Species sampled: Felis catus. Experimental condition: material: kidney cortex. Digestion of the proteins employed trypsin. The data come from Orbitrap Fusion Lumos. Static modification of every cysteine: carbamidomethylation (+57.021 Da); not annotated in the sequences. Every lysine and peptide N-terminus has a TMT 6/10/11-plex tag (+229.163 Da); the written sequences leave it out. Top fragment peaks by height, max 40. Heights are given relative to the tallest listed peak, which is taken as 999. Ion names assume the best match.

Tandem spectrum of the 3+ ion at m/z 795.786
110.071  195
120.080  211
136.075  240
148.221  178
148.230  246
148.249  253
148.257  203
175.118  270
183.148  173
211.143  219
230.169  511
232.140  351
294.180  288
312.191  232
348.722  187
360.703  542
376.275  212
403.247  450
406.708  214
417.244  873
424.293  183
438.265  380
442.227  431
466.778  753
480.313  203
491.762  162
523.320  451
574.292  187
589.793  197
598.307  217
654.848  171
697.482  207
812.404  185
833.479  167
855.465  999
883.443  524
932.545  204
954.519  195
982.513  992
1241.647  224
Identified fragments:
175.118  y(1) +R
232.140  y(2) +G
574.292  y(6)
855.465  y(9) +PAL
1241.647  y(13)
438.265  b(2) +AH
360.703  b(5)(2+) +PQG
833.479  b(6) +L
417.244  b(6)(2+)
932.545  b(7) +V
466.778  b(7)(2+)
523.320  b(8)(2+) +L
110.071  immonium H
230.169  cleaved tag
Proposed peptide: AHPQGLVLVTDAVPALGLGN[Deamidated]GR
Reliability: 98%
Modified residues: deamidation on N20
Molecular formula: C103[13C]4H178N29[15N]O31
Intensity explained: 47%
Bond coverage: 10 of 21
Organism: Felis catus
Measured neutral mass: 2384.336 Da